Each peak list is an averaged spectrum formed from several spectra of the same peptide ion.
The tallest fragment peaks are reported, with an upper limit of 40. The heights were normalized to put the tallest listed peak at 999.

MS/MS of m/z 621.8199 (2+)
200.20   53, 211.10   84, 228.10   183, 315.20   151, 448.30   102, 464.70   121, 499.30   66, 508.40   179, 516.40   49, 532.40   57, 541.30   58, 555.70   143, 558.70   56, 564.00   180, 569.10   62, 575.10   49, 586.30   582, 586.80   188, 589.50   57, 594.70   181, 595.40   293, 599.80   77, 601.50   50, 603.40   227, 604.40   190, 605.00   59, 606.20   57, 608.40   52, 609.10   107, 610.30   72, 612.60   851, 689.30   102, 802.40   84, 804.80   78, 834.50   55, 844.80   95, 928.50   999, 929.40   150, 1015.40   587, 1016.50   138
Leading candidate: NLSPAEVDELR
Assignment confidence: very likely, 90%
Modified residues: none
Calculated monoisotopic mass: 1241.6252 Da
Bond coverage: 3 of 10
Fragment annotation: 200.20 is a2+ | 211.10 is b2-NH3+ | 228.10 is b2+ | 315.20 is b3+ | 464.70 is y8++ | 499.30 is y9-H2O++ | 508.40 is y9++ | 532.40 is y4+ | 595.40 is b6-NH3+ | 612.60 is p-H2O++ | 928.50 is y8+ | 929.40 is y8+ isotope | 1015.40 is y9+ | 1016.50 is y9+ isotope

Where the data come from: Sample from Schizosaccharomyces pombe. Precursor fragmentation: CID. The fragment scans are low resolution (about ±0.5 m/z).